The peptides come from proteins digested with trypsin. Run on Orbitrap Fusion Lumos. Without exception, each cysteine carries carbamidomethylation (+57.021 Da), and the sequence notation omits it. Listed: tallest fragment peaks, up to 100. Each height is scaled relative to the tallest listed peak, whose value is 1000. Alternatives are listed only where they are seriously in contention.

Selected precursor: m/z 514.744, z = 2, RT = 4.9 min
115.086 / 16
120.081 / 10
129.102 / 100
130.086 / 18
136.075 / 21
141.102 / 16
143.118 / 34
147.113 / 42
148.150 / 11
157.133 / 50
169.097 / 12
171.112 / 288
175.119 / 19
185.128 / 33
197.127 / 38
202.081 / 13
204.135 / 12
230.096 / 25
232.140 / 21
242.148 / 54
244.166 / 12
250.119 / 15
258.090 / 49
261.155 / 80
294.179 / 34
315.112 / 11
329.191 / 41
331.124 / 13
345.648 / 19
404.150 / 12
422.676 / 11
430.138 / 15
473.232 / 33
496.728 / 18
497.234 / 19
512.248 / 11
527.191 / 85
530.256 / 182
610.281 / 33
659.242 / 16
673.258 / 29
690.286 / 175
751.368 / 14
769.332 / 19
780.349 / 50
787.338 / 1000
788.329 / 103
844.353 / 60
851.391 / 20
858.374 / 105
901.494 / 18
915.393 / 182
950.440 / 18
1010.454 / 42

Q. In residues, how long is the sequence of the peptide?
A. Peptide length = 11 residues.

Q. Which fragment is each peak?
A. {"787.338": "y8", "171.112": "b2", "530.256": "y6", "915.393": "y10", "690.286": "y7", "858.374": "y9", "129.102": "y1-H2O", "527.191": "PCGPD internal", "261.155": "y3", "242.148": "b3", "258.090": "PC internal", "147.113": "y1", "143.118": "a2", "473.232": "y5", "673.258": "y7-NH3", "230.096": "PC-CO internal", "769.332": "y8-H2O", "345.648": "y7 2+", "130.086": "y1-NH3", "141.102": "AP-CO internal", "430.138": "CGPD internal", "169.097": "AP internal", "204.135": "y2", "315.112": "PCG internal", "512.248": "y6-H2O"}

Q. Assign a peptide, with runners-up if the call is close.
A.
1) LGAPCGPDGGK (almost certain)